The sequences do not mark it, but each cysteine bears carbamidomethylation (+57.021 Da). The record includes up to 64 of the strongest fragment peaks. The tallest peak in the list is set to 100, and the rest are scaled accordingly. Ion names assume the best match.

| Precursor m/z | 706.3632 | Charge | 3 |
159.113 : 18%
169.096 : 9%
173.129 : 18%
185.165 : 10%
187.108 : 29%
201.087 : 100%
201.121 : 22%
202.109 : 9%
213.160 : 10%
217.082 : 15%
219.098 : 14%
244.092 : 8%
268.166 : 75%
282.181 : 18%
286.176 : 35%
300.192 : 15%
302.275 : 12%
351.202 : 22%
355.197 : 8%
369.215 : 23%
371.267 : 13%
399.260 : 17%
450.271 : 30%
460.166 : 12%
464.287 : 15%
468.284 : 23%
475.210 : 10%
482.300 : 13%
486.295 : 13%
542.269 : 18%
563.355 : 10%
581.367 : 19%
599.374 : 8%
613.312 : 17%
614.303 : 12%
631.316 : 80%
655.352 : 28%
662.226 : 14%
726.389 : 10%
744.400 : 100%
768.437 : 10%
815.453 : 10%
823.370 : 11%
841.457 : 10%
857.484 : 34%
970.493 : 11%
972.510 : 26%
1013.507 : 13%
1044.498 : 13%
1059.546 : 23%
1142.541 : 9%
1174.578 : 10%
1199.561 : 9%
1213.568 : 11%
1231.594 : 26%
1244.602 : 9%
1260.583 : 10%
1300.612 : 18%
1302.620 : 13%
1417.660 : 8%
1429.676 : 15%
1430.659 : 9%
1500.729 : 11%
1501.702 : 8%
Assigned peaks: 159.11 a2, 169.10 b2-H2O, 185.17 internal VL-CO, 187.11 b2, 201.09 y2-H2O, 213.16 internal VL, 217.08 internal TD, 219.10 y2, 244.09 internal DAG, 268.17 b3-H2O, 282.18 internal SVL-H2O, 286.18 b3, 300.19 internal SVL, 371.27 a4, 399.26 b4, 468.28 b5-H2O, 475.21 y5, 486.30 b5, 581.37 b6-H2O, 599.37 b6, 613.31 y6-H2O, 631.32 y6, 726.39 y7-H2O, 744.40 y7, 815.45 b8, 857.48 y8, 972.51 y9, 1059.55 y10, 1174.58 y11, 1213.57 y12-H2O, 1231.59 y12, 1260.58 b13, 1302.62 y13, 1417.66 y14
Rank 1: VSVLSITDAGDSDILRQGAEA, probability 99%
Modified residues: none; Elemental formula: C88H149N25O35; Monoisotopic mass: 2116.0648 Da; Precursor error: +1.4 ppm; Intensity explained: 66%; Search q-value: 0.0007; Protein match: Ribosomal protein rpl30 (Esi_0043_0146, D8LN84); Location: 91-111; Observed mass: 2116.068 Da; Stretches of unproven order: V1-S2, Q17-A19, E20-A21

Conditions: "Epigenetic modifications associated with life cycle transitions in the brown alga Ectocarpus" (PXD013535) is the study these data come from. The biological material was derived from Ectocarpus siliculosus. Experimental condition: strain: Ec32; material: histones from isolated nuclei; extract: acid-extracted histones, SDS-PAGE gel band, protease digest. Enzyme: trypsin. Instrument: Q Exactive HF-X, HCD.